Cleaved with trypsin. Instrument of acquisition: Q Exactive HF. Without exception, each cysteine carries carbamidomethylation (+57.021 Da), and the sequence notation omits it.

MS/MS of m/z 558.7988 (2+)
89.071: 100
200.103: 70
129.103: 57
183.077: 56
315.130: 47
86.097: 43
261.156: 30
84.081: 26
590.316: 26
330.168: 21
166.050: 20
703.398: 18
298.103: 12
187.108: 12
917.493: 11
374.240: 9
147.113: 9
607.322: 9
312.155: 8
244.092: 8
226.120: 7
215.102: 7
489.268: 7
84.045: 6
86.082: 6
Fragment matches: 200.103 (b(2)), 129.103 (y(1)-18), 183.077 (b(2)-17), 315.130 (b(3)), 86.097 (imm. L/I), 261.156 (y(2)), 84.081 (imm. K-17), 590.316 (y(5)), 330.168 (int. LTD), 703.398 (y(6)), 298.103 (b(3)-17), 187.108 (int. DV-28), 917.493 (y(8)), 374.240 (y(3)), 147.113 (y(1)), 312.155 (int. LTD-18), 244.092 (int. QD), 215.102 (int. DV), 489.268 (y(4)), 84.045 (imm. Q-17)
Rank 1: AQDVLTDLNK (very strong)
Modifications: none | Elemental formula: C47H81N13O18 | Error: +0.7 ppm | Share of listed intensity explained: 77% | Cleavages seen: 8 of 9 | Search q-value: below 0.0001 | Measured neutral mass: 1115.583 Da